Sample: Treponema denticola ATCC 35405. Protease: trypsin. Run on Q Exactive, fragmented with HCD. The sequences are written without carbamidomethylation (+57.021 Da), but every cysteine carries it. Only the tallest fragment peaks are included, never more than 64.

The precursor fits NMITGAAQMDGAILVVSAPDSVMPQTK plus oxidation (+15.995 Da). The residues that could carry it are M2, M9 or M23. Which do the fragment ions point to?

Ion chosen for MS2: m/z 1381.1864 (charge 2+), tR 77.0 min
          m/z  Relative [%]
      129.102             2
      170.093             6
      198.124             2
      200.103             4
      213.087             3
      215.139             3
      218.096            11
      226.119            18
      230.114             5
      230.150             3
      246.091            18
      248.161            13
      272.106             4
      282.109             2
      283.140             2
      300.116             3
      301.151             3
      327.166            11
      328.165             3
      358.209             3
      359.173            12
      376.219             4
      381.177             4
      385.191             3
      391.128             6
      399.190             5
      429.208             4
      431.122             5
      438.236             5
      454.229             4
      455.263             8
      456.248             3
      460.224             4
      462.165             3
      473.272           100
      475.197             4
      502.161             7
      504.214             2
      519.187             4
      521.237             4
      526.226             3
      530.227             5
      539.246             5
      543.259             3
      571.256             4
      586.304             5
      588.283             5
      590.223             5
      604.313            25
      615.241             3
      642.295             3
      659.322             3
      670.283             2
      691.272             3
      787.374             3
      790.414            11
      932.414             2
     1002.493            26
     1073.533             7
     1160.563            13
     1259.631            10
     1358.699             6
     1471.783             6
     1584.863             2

Modified at M9: NMITGAAQM(+15.99)DGAILVVSAPDSVMPQTK. A fit to b2 at 246.091, b3 at 359.173 and b6 at 588.283 is obtained with M9 and not with M2. The site that agrees with y5 at 604.313, y9 at 1002.493 and y11 at 1160.563 is M9 and not M23.

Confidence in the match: very strong, 99%
Peak assignments: 129.102 [y1-H2O] | 198.124 [internal PQ-CO] | 200.103 [internal AQ] | 213.087 [internal PD] | 215.139 [internal IT] | 218.096 [a2] | 226.119 [internal PQ] | 230.114 [internal QT] | 230.150 [y2-H2O] | 246.091 [b2] | 248.161 [y2] | 301.151 [internal TGAA] | 327.166 [internal PQT] | 358.209 [y3-H2O] | 359.173 [b3] | 376.219 [y3] | 391.128 [internal QM(+15.99)D] | 399.190 [internal PDSV] | 455.263 [y4-H2O] | 456.248 [y4-NH3] | 460.224 [b4] | 462.165 [internal AQM(+15.99)D] | 473.272 [y4] | 530.227 [internal PDSVM] | 571.256 [b6-NH3] | 586.304 [y5-H2O] | 588.283 [b6] | 604.313 [y5] | 642.295 [b7-NH3] | 659.322 [b7] | 787.374 [b8] | 790.414 [y7] | 1002.493 [y9] | 1073.533 [y10] | 1160.563 [y11] | 1259.631 [y12] | 1358.699 [y13] | 1471.783 [y14] | 1584.863 [y15]